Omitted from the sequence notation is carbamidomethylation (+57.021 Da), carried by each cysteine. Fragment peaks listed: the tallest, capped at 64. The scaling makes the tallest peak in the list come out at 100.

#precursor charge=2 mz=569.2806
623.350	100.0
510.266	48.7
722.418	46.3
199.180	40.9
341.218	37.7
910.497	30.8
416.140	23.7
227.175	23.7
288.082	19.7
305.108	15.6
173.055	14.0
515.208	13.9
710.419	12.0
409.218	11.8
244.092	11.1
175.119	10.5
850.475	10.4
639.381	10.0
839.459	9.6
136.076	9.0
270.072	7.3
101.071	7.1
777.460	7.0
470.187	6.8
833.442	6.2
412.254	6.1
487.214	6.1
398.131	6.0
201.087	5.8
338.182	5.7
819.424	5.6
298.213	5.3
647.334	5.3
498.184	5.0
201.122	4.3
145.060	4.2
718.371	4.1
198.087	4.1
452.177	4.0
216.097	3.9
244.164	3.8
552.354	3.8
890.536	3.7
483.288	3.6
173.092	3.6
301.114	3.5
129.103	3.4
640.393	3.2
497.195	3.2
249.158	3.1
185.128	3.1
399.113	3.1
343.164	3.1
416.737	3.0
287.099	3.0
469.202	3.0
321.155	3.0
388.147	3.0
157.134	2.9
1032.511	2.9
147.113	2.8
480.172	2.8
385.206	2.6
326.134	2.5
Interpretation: DGDQVITAYR
Estimated confidence: secure
Calculated mass: 1136.5462 Da
Observed mass: 1136.547 Da
Residues whose order the peaks leave open: D1-G2
What each peak is:
623.350	100.0 y5
510.266	48.7 y4
722.418	46.3 y6
199.180	40.9 unknown
341.218	37.7 unknown
910.497	30.8 unknown
416.140	23.7 b4
227.175	23.7 unknown
288.082	19.7 b3
305.108	15.6 unknown
173.055	14.0 b2
515.208	13.9 b5
710.419	12.0 unknown
409.218	11.8 y3
244.092	11.1 internal DQ
175.119	10.5 y1
850.475	10.4 y7
639.381	10.0 unknown
839.459	9.6 unknown
136.076	9.0 imm Y
270.072	7.3 b3-H2O
101.071	7.1 imm Q
777.460	7.0 unknown
470.187	6.8 unknown
833.442	6.2 y7-NH3
412.254	6.1 unknown
487.214	6.1 a5
398.131	6.0 b4-H2O
201.087	5.8 unknown
338.182	5.7 y2
819.424	5.6 unknown
298.213	5.3 unknown
647.334	5.3 unknown
498.184	5.0 b5-NH3
201.122	4.3 unknown
145.060	4.2 a2
718.371	4.1 unknown
198.087	4.1 unknown
452.177	4.0 unknown
216.097	3.9 internal DQ-CO
244.164	3.8 unknown
552.354	3.8 unknown
890.536	3.7 unknown
483.288	3.6 unknown
173.092	3.6 internal TA
301.114	3.5 internal GDQ
129.103	3.4 unknown
640.393	3.2 unknown
497.195	3.2 b5-H2O
249.158	3.1 unknown
185.128	3.1 unknown
399.113	3.1 b4-NH3
343.164	3.1 unknown
416.737	3.0 y7-H2O++
287.099	3.0 unknown
469.202	3.0 unknown
321.155	3.0 y2-NH3
388.147	3.0 a4
157.134	2.9 unknown
1032.511	2.9 unknown
147.113	2.8 unknown
480.172	2.8 unknown
385.206	2.6 unknown
326.134	2.5 unknown
Probable co-eluting peptide: LLAEAGVAAPPK (2+, m/z 568.84): 147.11 [y1], 227.18 [b2], 244.16 [y2], 298.21 [b3], 341.22 [y3], 412.25 [y4], 483.29 [y5], 639.38 [y7], 710.42 [y8], 839.46 [y9], 910.50 [y10]

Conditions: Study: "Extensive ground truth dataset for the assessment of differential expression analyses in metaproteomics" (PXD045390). Digestion: trypsin. How were the spectra acquired? On Orbitrap Exploris 480, using HCD.